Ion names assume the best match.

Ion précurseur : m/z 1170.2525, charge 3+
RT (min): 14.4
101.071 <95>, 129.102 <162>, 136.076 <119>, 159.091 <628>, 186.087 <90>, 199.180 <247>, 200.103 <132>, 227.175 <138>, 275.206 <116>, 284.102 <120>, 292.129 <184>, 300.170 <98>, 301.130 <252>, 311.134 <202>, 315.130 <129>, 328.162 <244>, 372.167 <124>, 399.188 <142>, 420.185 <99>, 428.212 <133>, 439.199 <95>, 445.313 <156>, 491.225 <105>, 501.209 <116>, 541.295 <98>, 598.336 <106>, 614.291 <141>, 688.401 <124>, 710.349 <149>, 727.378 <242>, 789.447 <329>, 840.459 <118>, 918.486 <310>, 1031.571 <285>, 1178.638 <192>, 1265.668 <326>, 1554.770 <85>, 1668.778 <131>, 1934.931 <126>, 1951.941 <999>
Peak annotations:
275.206,y2 +KK
445.313,y4 +GL
688.401,y6 +NE
789.447,y7 +T
918.486,y8 +E
1031.571,y9 +L
1178.638,y10 +F
1265.668,y11 +S
1668.778,y14 +DC[Carbamidomethyl]Q
1951.941,y17 +PSV
227.175,b2 +IL
598.336,b5 +WNA
727.378,b6 +E
840.459,b7 +I
129.102,y1-H2O
1934.931,y17-NH3
710.349,b6-NH3
199.180,a2
186.087,internal NA
200.103,internal QA
292.129,internal YQ
300.170,internal LW
301.130,internal WN
315.130,internal NAE
328.162,internal QQA
372.167,internal WNA
399.188,internal PSVD
420.185,internal YQQ
428.212,internal NAEI
491.225,internal YQQA
501.209,internal WNAE
101.071,imm. Q
136.076,imm. Y
159.091,imm. W
Ranking: {"ILWNAEIYQQAQVPSVDC[Carbamidomethyl]QSFLETNEGLKK": "fairly high, 90%"}
Modified residues: carbamidomethylation on C18; Elemental formula: C156H242N40O50S; Explained intensity: 90%; Backbone bonds with an ion: 14 of 29; Neutral mass: 3507.736 Da; Order taken from the database: W3-A5, Y8-V13, P14-V16, D17-Q19, N25-E26, G27-L28

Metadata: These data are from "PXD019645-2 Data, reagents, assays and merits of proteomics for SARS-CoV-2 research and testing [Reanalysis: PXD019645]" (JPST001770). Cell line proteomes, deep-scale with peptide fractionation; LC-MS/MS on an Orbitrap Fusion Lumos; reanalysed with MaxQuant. The digesting enzyme was trypsin. The spectra were recorded on Orbitrap Fusion Lumos.